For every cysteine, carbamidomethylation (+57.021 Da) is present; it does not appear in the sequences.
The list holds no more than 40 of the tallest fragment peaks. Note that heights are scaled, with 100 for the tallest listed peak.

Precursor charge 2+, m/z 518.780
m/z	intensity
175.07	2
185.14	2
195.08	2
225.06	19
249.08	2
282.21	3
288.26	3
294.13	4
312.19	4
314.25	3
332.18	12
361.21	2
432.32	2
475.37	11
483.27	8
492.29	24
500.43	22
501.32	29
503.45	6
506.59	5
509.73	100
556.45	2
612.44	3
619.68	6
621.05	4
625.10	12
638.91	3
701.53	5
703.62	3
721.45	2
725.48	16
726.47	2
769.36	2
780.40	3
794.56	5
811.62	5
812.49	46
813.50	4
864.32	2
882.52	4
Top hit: SHSLEQSLK[+8.0142], 0.99
Mods: a heavy SILAC label on K9
Elemental formula: C37[13C]6H73N11[15N]2O16
Bonds covered: 7 of 8
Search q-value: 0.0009
Organism: Staphylococcus aureus
Observed mass: 1035.545 Da
Order not shown by the fragments: Q6-S7
Fragment annotation:
175.07	2	?
185.14	2	?
195.08	2	?
225.06	19	b2
249.08	2	?
282.21	3	?
288.26	3	?
294.13	4	b3-H2O
312.19	4	b3
314.25	3	?
332.18	12	?
361.21	2	?
432.32	2	?
475.37	11	y8²⁺
483.27	8	y4
492.29	24	?
500.43	22	?
501.32	29	?
503.45	6	?
506.59	5	?
509.73	100	parent-H2O²⁺
556.45	2	?
612.44	3	y5
619.68	6	?
621.05	4	?
625.10	12	?
638.91	3	?
701.53	5	?
703.62	3	?
721.45	2	?
725.48	16	y6
726.47	2	y6 M+1
769.36	2	b7
780.40	3	?
794.56	5	y7-H2O
811.62	5	?
812.49	46	y7
813.50	4	y7 M+1
864.32	2	?
882.52	4	b8

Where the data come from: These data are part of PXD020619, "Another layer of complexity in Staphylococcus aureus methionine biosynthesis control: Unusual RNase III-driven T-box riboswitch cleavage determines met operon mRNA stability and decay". This one is from Staphylococcus aureus subsp. aureus str. Newman. Sample details: strain: Newman; material: cells; medium: chemically defined medium without methionine; treatment: methionine addition after methionine deprivation; dose: 10 mM methionine. Digestion protease: trypsin. Fragment m/z values are accurate only to about 0.5.